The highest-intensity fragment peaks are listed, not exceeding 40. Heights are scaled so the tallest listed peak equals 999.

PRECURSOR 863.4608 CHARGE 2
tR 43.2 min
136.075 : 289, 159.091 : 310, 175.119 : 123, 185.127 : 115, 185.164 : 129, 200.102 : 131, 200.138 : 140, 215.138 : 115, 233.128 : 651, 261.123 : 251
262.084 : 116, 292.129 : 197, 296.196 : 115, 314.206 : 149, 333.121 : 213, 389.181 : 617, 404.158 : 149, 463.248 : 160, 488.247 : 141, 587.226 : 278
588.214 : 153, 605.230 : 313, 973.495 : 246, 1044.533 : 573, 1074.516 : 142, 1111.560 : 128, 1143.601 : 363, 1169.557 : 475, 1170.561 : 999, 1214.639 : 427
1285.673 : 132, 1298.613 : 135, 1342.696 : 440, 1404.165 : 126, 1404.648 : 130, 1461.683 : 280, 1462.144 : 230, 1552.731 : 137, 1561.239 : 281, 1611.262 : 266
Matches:
- LAAQGAAVAFTYVSSAAK - high
Mods: none | Calculated mass: 1724.9097 Da | Error: -1.6 ppm | Explained intensity: 29% | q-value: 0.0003
Fragment annotation: 136.08 (imm Y), 185.13 (b2), 200.10 (int(GAA)), 200.14 (y2-H2O), 463.25 (y5), 973.50 (y9), 1044.53 (y10), 1143.60 (y11), 1214.64 (y12), 1285.67 (y13), 1342.70 (y14)

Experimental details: The peptides result from digestion with trypsin. Run on LTQ Orbitrap Elite, fragmented with HCD.